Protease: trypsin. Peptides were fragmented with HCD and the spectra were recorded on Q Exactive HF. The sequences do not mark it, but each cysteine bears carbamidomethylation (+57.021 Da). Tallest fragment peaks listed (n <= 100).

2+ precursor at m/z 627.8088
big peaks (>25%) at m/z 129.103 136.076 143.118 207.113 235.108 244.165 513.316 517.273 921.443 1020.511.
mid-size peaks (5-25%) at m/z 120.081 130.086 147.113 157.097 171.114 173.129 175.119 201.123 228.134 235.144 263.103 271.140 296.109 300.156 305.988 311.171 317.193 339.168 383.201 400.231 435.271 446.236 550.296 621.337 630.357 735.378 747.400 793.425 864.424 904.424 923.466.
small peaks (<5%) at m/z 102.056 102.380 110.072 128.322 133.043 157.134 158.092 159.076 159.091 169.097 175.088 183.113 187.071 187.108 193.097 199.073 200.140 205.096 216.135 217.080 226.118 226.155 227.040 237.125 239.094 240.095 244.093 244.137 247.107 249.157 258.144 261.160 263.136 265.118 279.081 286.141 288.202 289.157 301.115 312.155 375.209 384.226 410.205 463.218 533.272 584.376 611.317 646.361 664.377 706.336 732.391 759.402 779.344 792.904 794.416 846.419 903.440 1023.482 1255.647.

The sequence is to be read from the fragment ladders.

Since the precursor at m/z 627.8088 has charge 2+, its neutral mass is 1253.603 Da.

y series (read from the C-terminus; start 19.018, water plus a proton):
y1 175.119: +156.101 = R
y2 288.202: +113.083 = L/I
y3 435.271: +147.069 = F
y4 550.296: +115.025 = D
y5 621.337: +71.041 = A
y6 735.378: +114.041 = N
y7 864.424: +129.046 = E
y8 921.443: +57.019 = G
y9 1020.511: +99.068 = V
Gap from the last y ion to MH+: 234.10 = a gap that fits A + Y, or F + S, or H + P (order open)

Partial sequence: <234.10>VGENADFLR. Mass does not tell L from I, so L stands for either.

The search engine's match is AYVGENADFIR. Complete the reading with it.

Gap 234.10 -> AY (234.100)
The peptide's calculated mass is 1253.604 Da.

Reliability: 99%
Explained peaks: 102.06: imm E, 120.08: imm F, 129.10: internal VG-CO, 136.08: imm Y, 157.10: internal VG, 158.09: y1-NH3, 159.08: internal GE-CO, 175.12: y1, 187.07: internal GE, 207.11: a2, 235.11: b2, 244.09: internal EN, 261.16: internal FI, 263.10: internal DF, 286.14: internal VGE, 288.20: y2, 301.12: internal GEN, 311.17: y5++, 435.27: y3, 533.27: y4-NH3, 550.30: y4, 621.34: y5, 735.38: y6, 846.42: y7-H2O, 864.42: y7, 903.44: y8-H2O, 904.42: y8-NH3, 921.44: y8, 1020.51: y9